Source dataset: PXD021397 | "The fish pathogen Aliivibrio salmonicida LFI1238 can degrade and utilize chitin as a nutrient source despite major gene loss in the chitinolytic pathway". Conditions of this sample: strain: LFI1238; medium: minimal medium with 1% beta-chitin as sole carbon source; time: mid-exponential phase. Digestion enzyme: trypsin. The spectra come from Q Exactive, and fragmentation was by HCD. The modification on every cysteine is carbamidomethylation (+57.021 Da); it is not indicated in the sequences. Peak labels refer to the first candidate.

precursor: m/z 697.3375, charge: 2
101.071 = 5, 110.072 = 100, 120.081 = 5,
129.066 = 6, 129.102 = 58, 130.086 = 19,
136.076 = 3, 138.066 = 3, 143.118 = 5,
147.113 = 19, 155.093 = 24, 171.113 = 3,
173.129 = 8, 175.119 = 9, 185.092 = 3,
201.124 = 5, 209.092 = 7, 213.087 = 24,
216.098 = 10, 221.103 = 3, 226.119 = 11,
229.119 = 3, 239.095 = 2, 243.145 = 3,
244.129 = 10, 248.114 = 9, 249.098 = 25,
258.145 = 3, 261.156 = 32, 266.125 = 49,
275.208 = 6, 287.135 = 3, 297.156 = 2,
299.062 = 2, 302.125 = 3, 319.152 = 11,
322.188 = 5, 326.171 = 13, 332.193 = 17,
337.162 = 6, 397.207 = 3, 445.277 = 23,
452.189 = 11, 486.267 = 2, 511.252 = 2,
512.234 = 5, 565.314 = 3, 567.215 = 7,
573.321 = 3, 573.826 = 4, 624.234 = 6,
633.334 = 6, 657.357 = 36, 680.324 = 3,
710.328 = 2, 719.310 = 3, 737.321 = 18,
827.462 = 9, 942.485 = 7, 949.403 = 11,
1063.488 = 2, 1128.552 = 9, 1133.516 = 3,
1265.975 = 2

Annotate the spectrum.
101.071 → imm Q
110.072 → imm H
129.102 → y1-H2O
130.086 → y1-NH3
143.118 → internal GI-CO
147.113 → y1
171.113 → internal GI
185.092 → internal PD-CO
201.124 → internal DL-CO
213.087 → internal PD
229.119 → internal DL
243.145 → y2-H2O
244.129 → y2-NH3
248.114 → b2-H2O
249.098 → b2-NH3
261.156 → y2
266.125 → b2
319.152 → b3-H2O
326.171 → internal IPD
332.193 → y3
337.162 → b3
397.207 → internal PDLA
445.277 → y4
452.189 → b4
511.252 → internal PDLAN
567.215 → b5
624.234 → b6
657.357 → y6
719.310 → b7-H2O
737.321 → b7
827.462 → y8
942.485 → y9
949.403 → b9
1128.552 → y11
1133.516 → b11

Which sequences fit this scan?
- HQADN[+0.9840]GIPDLANK 99%